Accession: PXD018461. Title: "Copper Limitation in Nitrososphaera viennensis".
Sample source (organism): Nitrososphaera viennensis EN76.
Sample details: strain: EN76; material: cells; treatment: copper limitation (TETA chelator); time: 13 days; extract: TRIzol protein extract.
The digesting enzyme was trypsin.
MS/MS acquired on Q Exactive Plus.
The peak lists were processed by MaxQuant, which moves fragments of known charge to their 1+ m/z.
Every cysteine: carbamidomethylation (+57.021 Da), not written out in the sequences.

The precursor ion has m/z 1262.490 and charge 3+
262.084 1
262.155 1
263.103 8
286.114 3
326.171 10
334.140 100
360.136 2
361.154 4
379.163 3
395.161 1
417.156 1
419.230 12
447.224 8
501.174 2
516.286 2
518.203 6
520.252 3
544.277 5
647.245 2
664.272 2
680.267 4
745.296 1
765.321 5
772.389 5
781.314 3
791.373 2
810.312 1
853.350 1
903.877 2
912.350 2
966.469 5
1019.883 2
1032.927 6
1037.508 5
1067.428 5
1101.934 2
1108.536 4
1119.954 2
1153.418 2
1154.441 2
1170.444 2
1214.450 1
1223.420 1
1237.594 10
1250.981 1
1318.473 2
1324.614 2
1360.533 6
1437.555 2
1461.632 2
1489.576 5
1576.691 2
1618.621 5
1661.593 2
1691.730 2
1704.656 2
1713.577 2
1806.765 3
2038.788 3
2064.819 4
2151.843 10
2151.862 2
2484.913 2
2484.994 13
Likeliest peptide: AFDLPLDGHAAESHDDDEESSMDMSGNM[Oxidation]TGNNMTQ
ID confidence: 0.50
Alternative assignments: AFDLPLDGHAAESHDDDEESSM[Oxidation]DMSGNMTGNNMTQ 0.30; AFDLPLDGHAAESHDDDEESSMDMSGNMTGNNM[Oxidation]TQ 0.10; AFDLPLDGHAAESHDDDEESSMDM[Oxidation]SGNMTGNNMTQ 0.10
Protein: Uncharacterized protein (NVIE_014250, A0A060HK41); Location: 267-301; Species: Nitrososphaera viennensis; Measured neutral mass: 3784.448 Da
Assigned peaks for the first candidate: 262.08 is NM[Oxidation] internal | 263.10 is FD internal | 286.11 is GNN internal | 326.17 is DLP internal | 334.14 is b3+ | 360.14 is NNM internal | 361.15 is y3-H2O+ | 379.16 is y3+ | 417.16 is GNNM internal | 419.23 is a4+ | 447.22 is b4+ | 516.29 is a5+ | 520.25 is PLDGH internal | 544.28 is b5+ | 647.25 is y6-NH3+ | 664.27 is y6+ | 765.32 is y7+ | 772.39 is b7+ | 903.88 is b17++ | 912.35 is y8+ | 966.47 is b9+ | 1032.93 is b19++ | 1037.51 is b10+ | 1067.43 is b20-H2O++ | 1108.54 is b11+ | 1119.95 is b21++ | 1153.42 is y11-NH3+ | 1170.44 is y11+ | 1237.59 is b12+ | 1324.61 is b13+ | 1437.56 is b27++ | 1576.69 is b15+ | 1661.59 is y31-NH3++ | 1691.73 is b16+ | 1806.77 is b17+ | 2064.82 is b19+ | 2151.86 is b20+ | 2484.99 is b23+